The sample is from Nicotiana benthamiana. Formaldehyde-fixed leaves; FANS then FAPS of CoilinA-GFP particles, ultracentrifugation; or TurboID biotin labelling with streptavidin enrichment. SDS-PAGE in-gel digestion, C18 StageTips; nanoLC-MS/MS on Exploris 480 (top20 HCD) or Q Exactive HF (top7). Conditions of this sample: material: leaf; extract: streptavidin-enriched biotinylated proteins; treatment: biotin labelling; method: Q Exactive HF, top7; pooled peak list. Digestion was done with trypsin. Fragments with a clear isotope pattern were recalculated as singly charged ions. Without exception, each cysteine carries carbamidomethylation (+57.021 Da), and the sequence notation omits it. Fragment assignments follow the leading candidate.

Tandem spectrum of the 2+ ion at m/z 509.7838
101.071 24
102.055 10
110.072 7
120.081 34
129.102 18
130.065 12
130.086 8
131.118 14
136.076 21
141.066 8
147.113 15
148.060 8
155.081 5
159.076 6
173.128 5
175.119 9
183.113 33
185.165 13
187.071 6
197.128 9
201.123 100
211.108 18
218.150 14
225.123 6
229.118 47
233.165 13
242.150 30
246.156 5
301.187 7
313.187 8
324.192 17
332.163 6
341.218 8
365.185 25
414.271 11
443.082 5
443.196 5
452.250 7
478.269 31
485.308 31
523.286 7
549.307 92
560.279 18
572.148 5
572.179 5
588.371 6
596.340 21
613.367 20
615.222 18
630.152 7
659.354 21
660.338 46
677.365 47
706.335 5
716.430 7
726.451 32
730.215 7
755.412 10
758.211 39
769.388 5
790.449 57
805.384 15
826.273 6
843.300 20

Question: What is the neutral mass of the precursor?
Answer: The neutral mass is 1017.553 Da, from (m/z − 1.00728) × 2.

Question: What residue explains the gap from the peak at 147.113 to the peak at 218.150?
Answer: The separation is 71.037, consistent with alanine (A) at residue mass 71.037.

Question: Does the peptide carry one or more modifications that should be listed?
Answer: Yes, as follows: oxidation on M7.

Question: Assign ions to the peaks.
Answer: 147.11 y1 +K | 218.15 y2 +A | 365.19 y3 +M(+15.99) | 478.27 y4 +L | 549.31 y5 +A | 677.37 y6 +Q | 790.45 y7 +L | 229.12 b2 +EV | 129.10 y1-18 | 130.09 y1-17 | 301.19 y3-64 | 414.27 y4-64 | 485.31 y5-64 | 613.37 y6-64 | 660.34 y6-17 | 726.45 y7-64 | 211.11 b2-18 | 324.19 b3-18 | 452.25 b4-18 | 523.29 b5-18 | 102.06 a1 | 201.12 a2 | 242.15 int(LQ) | 313.19 int(LQA) | 332.16 int(ALM(+15.99)) | 341.22 int(VLQ) | 101.07 imm. Q

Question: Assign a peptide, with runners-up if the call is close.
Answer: EVLQALM(+15.99)AK (confidence 0.99)

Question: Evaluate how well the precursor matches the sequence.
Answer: Theoretical m/z = 509.7837, thus error = +0.2 ppm.

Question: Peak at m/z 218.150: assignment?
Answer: Ion: y2. m/z: 218.150. Corresponds to the last 2 residues (AK), charge 1+.